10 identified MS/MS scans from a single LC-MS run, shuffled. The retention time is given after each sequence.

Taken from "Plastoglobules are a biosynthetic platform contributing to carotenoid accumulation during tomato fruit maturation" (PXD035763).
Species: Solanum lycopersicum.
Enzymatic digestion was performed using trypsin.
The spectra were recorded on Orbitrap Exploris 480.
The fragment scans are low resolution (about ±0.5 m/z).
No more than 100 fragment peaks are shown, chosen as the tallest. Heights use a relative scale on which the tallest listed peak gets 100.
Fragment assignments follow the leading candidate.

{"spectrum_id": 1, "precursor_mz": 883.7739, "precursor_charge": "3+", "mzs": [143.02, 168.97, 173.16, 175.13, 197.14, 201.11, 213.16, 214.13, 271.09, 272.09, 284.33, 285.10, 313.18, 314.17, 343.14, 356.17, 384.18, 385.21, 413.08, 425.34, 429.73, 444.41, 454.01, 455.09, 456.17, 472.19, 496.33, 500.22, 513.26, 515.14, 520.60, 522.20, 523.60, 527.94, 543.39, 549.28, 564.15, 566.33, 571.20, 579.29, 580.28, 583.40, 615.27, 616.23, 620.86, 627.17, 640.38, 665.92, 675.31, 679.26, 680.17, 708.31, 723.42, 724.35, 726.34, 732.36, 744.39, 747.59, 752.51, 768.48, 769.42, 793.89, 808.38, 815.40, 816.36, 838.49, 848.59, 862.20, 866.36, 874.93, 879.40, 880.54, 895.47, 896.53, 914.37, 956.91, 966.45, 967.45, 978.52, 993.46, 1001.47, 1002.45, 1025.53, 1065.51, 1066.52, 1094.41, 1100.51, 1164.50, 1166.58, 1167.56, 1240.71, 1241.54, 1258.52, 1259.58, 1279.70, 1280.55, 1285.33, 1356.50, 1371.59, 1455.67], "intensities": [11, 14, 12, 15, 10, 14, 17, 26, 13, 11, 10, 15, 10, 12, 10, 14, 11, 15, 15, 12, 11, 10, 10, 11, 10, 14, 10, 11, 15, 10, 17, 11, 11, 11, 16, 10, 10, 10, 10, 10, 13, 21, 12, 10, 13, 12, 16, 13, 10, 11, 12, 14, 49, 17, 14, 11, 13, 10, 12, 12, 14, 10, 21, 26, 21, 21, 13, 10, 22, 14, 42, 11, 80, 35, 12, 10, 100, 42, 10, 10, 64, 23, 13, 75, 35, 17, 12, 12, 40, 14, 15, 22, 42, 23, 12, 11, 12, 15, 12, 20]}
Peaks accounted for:
mz,ion
143.02,b2
175.13,y1
214.13,b3
285.10,b4
356.17,b5
564.15,y4 or b13++
679.26,y5
726.34,b9
808.38,y6
879.40,y7
880.54,y7 13C
978.52,y8
1025.53,b12
1065.51,y9
1066.52,y9 13C
1164.50,y10
Assignment: AAAAAGLTVAEVTGSNTVSVAEDELM(+15.99)R 98%
RT: 113.6 min

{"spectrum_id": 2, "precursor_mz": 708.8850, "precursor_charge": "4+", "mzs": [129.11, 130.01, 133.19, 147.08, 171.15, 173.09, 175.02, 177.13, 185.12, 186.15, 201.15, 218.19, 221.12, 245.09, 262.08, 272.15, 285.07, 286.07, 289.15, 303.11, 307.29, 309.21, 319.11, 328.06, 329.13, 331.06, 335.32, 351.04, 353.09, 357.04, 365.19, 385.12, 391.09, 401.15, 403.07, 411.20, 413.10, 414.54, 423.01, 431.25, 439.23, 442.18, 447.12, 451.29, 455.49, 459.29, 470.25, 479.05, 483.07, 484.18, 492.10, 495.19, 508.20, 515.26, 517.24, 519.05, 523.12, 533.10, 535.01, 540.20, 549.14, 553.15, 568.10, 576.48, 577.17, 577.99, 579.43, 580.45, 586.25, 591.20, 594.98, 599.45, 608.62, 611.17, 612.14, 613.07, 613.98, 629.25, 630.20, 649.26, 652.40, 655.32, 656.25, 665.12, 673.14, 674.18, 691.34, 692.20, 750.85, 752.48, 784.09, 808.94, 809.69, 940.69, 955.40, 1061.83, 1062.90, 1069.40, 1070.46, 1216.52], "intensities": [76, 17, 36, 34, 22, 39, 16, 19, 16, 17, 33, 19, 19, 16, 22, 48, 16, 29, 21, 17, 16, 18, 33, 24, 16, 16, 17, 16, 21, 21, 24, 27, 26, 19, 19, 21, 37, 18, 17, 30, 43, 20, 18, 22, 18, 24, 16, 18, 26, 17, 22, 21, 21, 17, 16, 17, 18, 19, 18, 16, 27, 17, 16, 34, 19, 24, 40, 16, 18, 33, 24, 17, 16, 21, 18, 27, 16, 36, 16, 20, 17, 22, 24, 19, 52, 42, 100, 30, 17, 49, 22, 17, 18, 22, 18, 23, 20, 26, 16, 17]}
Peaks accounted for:
mz,ion
129.11,a2 or y1-H2O
147.08,y1
218.19,y2
272.15,b3
289.15,y3
385.12,b4
549.14,y5
752.48,y14++
808.94,y15++
1069.40,b10
1070.46,b10 13C
1216.52,b11
Assignment: VGDLVVKDQDFIEATREPGITFLAAK 99%
RT: 111.0 min

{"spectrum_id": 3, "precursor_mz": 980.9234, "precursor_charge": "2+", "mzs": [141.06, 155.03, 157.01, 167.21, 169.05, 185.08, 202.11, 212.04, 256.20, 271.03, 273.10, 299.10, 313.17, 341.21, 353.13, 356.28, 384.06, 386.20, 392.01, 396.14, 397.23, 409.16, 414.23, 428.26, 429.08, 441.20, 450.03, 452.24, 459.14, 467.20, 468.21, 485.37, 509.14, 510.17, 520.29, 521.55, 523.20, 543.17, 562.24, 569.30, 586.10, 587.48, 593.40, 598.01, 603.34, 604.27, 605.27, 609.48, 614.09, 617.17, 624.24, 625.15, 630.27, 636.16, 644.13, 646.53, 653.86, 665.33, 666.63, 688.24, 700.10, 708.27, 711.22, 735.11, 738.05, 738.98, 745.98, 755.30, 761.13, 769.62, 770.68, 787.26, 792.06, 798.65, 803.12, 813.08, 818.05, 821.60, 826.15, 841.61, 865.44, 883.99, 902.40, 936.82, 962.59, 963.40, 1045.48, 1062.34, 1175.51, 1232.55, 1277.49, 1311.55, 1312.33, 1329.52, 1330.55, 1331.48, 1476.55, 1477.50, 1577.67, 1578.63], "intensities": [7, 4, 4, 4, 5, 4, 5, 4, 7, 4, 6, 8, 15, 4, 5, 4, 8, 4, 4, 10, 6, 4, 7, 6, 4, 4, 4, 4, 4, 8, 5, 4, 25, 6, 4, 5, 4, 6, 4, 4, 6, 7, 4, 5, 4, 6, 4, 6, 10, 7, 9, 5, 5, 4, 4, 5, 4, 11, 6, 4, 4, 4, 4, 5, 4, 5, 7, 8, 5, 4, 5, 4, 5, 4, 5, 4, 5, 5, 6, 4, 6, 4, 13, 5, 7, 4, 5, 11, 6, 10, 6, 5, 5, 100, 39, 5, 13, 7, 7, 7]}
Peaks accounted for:
mz,ion
141.06,a2
169.05,b2
256.20,b3
356.28,a4
384.06,b4
467.20,b5-H2O
485.37,b5
509.14,y4
510.17,y4 13C
604.27,a6
624.24,y5
625.15,y5 13C
665.33,y11++
755.30,y6
902.40,y7
1062.34,y8
1175.51,y9
1232.55,y10
1311.55,y11-H2O
1329.52,y11
1330.55,y11 13C
1476.55,y12
1477.50,y12 13C
1577.67,y13
1578.63,y13 13C
Assignment: APSQTFPGLC(+57.02)FMDSSC(+57.02)R 99%
RT: 107.2 min

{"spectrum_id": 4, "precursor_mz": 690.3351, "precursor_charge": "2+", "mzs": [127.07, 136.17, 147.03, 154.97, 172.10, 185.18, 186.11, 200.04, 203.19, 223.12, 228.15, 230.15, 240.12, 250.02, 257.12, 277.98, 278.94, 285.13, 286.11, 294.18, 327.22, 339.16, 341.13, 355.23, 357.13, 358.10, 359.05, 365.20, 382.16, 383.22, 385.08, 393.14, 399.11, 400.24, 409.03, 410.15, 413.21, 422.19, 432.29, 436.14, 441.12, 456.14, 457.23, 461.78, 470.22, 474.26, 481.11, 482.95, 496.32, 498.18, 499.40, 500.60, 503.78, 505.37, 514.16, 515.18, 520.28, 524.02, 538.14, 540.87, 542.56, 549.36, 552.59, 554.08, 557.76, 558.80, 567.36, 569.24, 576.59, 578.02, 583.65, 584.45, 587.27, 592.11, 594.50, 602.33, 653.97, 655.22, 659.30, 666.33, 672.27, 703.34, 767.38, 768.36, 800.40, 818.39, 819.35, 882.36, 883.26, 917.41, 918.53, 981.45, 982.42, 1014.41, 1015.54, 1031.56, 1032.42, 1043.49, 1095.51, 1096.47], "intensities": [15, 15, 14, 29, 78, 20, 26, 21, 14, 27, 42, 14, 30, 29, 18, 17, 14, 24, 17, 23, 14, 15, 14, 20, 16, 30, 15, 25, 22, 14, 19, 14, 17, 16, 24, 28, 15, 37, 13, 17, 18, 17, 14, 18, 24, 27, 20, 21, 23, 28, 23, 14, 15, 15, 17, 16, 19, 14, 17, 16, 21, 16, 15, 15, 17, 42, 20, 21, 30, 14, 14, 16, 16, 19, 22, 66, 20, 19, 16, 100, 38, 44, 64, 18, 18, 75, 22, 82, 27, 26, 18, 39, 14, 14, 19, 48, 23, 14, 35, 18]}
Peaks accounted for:
mz,ion
147.03,y1
154.97,b2-NH3
172.10,b2
257.12,a3
285.13,b3
294.18,y2
365.20,y3
382.16,b4-NH3
399.11,b4
422.19,y4
470.22,a5
498.18,b5
569.24,y5
666.33,y6
767.38,y7
768.36,y7 13C
882.36,y8
883.26,y8 13C
981.45,y9
982.42,y9 13C
1015.54,b10
1095.51,y10
1096.47,y10 13C
Assignment: GNINVDTPFGAM(+15.99)K 99%
RT: 74.4 min

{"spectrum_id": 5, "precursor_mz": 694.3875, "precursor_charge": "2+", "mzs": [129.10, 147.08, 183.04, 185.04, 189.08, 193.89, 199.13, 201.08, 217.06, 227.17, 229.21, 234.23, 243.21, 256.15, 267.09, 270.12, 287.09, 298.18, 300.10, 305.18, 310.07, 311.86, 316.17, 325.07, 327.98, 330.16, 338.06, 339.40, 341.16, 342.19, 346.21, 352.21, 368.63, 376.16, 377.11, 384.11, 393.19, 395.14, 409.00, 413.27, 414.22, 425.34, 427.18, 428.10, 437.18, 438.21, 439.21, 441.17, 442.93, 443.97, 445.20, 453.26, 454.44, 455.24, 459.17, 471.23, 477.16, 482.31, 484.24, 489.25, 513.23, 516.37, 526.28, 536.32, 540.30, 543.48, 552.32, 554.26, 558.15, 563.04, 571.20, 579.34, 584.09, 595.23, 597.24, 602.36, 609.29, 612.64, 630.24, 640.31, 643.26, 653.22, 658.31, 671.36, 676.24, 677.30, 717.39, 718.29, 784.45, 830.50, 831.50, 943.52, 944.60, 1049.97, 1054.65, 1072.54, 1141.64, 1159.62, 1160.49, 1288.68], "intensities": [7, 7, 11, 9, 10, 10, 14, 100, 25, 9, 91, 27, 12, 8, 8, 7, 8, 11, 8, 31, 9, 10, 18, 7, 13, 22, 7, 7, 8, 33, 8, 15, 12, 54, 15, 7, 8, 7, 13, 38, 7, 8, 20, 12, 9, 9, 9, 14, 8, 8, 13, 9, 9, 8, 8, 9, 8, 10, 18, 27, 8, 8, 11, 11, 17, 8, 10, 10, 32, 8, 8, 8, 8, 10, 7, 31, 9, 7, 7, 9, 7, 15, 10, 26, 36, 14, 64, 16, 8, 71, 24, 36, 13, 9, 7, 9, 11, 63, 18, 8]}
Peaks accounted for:
mz,ion
129.10,y1-H2O
147.08,y1
201.08,a2
217.06,y2-NH3
229.21,b2
234.23,y2
287.09,y3-H2O
298.18,b3-H2O
305.18,y3
316.17,b3
376.16,y4
377.11,y4 13C
427.18,b4-H2O
445.20,b4
471.23,y5-H2O
489.25,y5
540.30,b5-H2O
558.15,b5
602.36,y6
643.26,a6
671.36,b6
717.39,y7
718.29,y7 13C
830.50,y8
831.50,y8 13C
943.52,y9
944.60,y9 13C
1054.65,y10-H2O
1072.54,y10
1141.64,y11-H2O
1159.62,y11
1160.49,y11 13C
1288.68,y12
Assignment: VESELLDLIAASK 99%
RT: 117.2 min

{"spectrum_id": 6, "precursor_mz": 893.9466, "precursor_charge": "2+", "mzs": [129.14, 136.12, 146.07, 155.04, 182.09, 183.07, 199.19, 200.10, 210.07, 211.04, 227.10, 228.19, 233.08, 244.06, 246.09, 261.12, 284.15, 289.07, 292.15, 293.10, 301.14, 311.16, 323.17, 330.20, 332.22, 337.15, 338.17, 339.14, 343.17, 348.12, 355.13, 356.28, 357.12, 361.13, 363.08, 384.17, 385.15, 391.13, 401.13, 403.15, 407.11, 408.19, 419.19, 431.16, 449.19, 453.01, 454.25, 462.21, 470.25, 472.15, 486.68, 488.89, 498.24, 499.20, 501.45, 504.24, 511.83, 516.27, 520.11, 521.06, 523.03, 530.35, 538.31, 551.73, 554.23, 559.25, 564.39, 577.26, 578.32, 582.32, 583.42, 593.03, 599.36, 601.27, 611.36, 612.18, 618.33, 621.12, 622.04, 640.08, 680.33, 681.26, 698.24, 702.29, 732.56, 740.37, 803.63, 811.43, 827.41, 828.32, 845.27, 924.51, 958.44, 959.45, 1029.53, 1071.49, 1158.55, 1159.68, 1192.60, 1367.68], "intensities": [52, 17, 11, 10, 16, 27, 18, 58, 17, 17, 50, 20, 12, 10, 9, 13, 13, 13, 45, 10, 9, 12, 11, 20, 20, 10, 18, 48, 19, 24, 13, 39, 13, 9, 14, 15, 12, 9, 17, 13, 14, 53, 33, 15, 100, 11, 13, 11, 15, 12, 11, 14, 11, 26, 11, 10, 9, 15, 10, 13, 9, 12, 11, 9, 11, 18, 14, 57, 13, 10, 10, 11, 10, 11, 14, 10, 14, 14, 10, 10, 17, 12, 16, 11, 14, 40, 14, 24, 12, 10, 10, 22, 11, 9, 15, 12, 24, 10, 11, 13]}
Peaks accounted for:
mz,ion
136.12,imm(Y)
200.10,a2
210.07,b2-H2O
228.19,b2
338.17,b3-H2O
339.14,b3-NH3
356.28,b3
357.12,b3 13C
431.16,y4-H2O
449.19,y4
498.24,b4-H2O
499.20,b4-NH3
516.27,b4
577.26,y5
578.32,y5 13C
601.27,a5
611.36,b5-H2O
740.37,y6
811.43,y7
924.51,y8
958.44,b8-H2O
1029.53,b9-H2O
1071.49,y9
1158.55,y10
1159.68,y10 13C
1192.60,b10-H2O
Assignment: QVQC(+57.02)ISFIAYKPEGF 99%
RT: 111.3 min

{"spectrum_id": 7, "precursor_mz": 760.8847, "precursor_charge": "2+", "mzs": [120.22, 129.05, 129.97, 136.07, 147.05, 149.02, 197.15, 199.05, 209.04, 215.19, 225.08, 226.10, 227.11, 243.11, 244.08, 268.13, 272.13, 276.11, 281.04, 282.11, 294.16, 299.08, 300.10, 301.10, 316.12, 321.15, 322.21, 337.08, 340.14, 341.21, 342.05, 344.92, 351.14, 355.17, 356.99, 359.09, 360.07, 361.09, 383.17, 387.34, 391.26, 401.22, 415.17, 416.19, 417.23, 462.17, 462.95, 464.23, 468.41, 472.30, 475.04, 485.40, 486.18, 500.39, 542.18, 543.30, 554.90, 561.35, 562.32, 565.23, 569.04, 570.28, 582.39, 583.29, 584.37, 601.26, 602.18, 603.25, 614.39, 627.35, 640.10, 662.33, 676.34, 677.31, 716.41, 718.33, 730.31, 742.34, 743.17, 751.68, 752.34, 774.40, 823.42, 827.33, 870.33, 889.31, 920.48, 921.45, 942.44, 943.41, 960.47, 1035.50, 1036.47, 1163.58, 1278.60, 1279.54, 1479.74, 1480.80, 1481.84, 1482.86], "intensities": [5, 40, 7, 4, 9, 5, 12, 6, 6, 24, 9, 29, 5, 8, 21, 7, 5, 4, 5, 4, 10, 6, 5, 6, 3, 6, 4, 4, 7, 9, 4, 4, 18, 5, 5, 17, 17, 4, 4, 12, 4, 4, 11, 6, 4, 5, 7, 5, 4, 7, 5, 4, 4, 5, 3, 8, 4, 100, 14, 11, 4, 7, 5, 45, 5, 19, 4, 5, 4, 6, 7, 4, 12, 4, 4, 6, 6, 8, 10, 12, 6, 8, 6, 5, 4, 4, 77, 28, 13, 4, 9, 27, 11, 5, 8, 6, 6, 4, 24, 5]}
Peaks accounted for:
mz,ion
129.05,y1-H2O
147.05,y1
215.19,a2
225.08,b2-H2O
226.10,b2-NH3
243.11,b2
276.11,y2-H2O
294.16,y2
340.14,b3-H2O
351.14,y3
464.23,y4
486.18,b4
543.30,y5-H2O
561.35,y5
562.32,y5 13C
582.39,y10++
583.29,b5-H2O
601.26,b5
602.18,b5 13C
676.34,y6
677.31,y6 13C
751.68,precursor-H2O++
823.42,y7
827.33,b7-H2O
920.48,y8
921.45,y8 13C
942.44,b8-H2O
960.47,b8
1035.50,y9
1036.47,y9 13C
1163.58,y10
1278.60,y11
1279.54,y11 13C
Assignment: ELDKDPFDPLGFK 99%
RT: 101.5 min

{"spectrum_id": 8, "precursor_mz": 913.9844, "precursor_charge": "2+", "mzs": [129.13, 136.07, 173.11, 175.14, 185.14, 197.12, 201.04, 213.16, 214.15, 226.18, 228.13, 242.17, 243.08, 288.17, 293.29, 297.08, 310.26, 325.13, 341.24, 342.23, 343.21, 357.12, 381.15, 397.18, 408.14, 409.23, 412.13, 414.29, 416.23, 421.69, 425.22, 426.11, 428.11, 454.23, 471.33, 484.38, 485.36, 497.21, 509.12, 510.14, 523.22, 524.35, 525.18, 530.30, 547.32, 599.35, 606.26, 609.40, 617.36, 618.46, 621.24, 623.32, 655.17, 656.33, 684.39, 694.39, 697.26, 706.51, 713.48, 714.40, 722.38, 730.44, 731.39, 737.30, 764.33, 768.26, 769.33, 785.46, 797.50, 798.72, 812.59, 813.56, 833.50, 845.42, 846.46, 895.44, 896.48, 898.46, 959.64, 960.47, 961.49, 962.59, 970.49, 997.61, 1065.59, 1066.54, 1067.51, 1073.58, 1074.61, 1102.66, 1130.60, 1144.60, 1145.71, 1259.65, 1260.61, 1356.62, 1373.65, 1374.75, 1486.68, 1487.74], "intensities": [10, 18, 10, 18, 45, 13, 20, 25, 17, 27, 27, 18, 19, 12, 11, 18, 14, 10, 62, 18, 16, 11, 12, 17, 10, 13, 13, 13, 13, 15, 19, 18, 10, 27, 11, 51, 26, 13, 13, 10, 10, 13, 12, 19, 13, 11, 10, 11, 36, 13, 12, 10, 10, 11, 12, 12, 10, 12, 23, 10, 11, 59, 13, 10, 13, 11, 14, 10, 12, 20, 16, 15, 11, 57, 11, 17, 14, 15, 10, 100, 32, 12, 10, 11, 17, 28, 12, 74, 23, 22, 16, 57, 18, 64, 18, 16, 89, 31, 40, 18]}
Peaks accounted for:
mz,ion
175.14,y1
185.14,a2
213.16,b2
288.17,y2
341.24,b3
416.23,y3
454.23,b4
530.30,y4
599.35,y5-H2O
617.36,y5
618.46,y5 13C
730.44,y6
731.39,y6 13C
737.30,b7-NH3
845.42,y7
846.46,y7 13C
960.47,y8
961.49,y8 13C
1073.58,y9
1074.61,y9 13C
1144.60,y10
1145.71,y10 13C
1259.65,y11
1260.61,y11 13C
1356.62,y12-NH3
1373.65,y12
1374.75,y12 13C
1486.68,y13
1487.74,y13 13C
Assignment: IVQLNDAIDDISNQLR 99%
RT: 115.5 min

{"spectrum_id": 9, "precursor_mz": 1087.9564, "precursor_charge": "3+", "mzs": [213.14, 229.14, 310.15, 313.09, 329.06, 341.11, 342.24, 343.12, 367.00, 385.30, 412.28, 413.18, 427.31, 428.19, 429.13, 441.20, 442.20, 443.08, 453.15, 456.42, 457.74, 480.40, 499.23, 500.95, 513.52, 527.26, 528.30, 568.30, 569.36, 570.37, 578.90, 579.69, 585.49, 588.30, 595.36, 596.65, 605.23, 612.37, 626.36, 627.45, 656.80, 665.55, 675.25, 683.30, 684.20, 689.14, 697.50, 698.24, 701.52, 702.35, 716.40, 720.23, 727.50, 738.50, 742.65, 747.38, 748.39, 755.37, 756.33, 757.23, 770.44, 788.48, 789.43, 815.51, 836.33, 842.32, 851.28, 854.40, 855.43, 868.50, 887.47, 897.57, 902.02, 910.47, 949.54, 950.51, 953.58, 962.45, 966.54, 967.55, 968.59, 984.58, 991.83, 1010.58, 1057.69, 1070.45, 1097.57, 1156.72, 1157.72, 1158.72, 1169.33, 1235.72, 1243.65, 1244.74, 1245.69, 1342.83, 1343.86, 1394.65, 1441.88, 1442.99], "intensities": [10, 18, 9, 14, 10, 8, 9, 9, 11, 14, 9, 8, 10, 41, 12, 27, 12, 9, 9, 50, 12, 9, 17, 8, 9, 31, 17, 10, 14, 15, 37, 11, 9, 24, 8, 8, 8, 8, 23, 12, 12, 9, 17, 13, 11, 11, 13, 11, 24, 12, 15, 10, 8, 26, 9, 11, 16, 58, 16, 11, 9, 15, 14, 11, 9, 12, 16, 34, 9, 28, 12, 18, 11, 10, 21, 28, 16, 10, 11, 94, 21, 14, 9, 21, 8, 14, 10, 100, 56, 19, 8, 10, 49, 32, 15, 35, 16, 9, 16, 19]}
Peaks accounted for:
mz,ion
213.14,b2
229.14,y2-NH3 or y4++
342.24,y3-NH3 or b7++
385.30,b4
456.42,y4
569.36,y5
578.90,y10++
595.36,b6-NH3
612.37,b6
716.40,y6
747.38,b15++
815.51,y7
868.50,b9
949.54,b10-H2O
950.51,b10-NH3
967.55,b10
968.59,b10 13C
1156.72,y10
1157.72,y10 13C
1243.65,y11
1244.74,y11 13C
1342.83,y12
1343.86,y12 13C
1394.65,b14
1441.88,y13
Assignment: IVATLNAGQVPSQDVVEVVVSPPFVFLPLVK 99%
RT: 126.7 min

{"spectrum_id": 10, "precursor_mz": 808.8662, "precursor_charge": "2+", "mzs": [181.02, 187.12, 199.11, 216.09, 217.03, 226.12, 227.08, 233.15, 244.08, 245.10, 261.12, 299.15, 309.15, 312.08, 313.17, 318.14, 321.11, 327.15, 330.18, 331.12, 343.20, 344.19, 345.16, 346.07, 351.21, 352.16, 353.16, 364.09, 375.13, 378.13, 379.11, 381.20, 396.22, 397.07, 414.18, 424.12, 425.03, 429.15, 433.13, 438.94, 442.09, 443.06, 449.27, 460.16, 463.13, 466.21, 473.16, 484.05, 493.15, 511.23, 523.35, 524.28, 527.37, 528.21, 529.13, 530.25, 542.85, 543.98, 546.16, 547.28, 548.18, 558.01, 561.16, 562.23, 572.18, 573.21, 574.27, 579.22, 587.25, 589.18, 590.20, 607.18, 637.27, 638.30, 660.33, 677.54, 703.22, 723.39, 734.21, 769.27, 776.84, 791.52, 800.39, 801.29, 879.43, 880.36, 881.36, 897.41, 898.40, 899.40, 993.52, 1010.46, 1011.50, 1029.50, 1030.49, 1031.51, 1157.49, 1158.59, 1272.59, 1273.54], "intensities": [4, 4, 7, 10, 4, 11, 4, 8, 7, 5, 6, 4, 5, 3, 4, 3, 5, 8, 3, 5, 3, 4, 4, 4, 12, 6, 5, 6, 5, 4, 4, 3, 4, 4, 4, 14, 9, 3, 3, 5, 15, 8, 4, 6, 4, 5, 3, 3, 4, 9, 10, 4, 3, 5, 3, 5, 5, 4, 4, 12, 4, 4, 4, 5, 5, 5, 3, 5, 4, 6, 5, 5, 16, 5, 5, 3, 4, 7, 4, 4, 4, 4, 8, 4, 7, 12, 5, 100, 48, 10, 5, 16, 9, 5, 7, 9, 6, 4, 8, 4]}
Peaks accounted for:
mz,ion
216.09,a2
226.12,b2-H2O
244.08,b2
327.15,b3-H2O
345.16,b3
351.21,y3
442.09,b4-H2O
460.16,b4
466.21,y4
523.35,y5
524.28,y5 13C
589.18,b5-H2O
607.18,b5
637.27,y6
638.30,y6 13C
703.22,b6-NH3
879.43,y8-H2O
880.36,y8-NH3
881.36,y8-NH3 13C
897.41,y8
898.40,y8 13C
1010.46,y9
1011.50,y9 13C
1157.49,y10
1158.59,y10 13C
1272.59,y11
1273.54,y11 13C
Assignment: ENTDFLPYNGDGFK 99%
RT: 92.5 min